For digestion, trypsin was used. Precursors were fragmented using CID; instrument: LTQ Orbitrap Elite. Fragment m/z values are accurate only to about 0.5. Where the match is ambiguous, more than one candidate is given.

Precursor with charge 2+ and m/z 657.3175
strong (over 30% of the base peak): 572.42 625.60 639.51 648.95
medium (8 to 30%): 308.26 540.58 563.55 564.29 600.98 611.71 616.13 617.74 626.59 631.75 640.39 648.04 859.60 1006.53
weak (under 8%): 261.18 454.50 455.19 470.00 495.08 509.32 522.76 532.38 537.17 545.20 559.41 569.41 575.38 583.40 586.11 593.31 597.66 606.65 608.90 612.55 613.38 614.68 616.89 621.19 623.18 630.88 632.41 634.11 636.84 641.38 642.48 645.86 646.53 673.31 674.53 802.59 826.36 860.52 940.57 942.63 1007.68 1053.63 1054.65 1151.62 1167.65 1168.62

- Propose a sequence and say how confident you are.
  IGHM[Oxidation]GENANLNK (99%)

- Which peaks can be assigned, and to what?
  261.18 y_2+ | 308.26 b_3+ | 455.19 b_4+ | 559.41 y_5+ | 563.55 y_10-H2O++ | 572.42 y_10++ | 600.98 y_11++ | 613.38 a_6+ | 673.31 y_6+ | 802.59 y_7+ | 826.36 b_8+ | 859.60 y_8+ | 860.52 y_8+ isotope | 940.57 b_9+ | 1006.53 y_9+ | 1053.63 b_10+ | 1054.65 b_10+ isotope | 1167.65 b_11+ | 1168.62 b_11+ isotope

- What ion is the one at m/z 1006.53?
  The peak at m/z 1006.53 is y_9+: the last 9 residues (MGENANLNK), charge 1+.

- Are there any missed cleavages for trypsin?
  None were missed.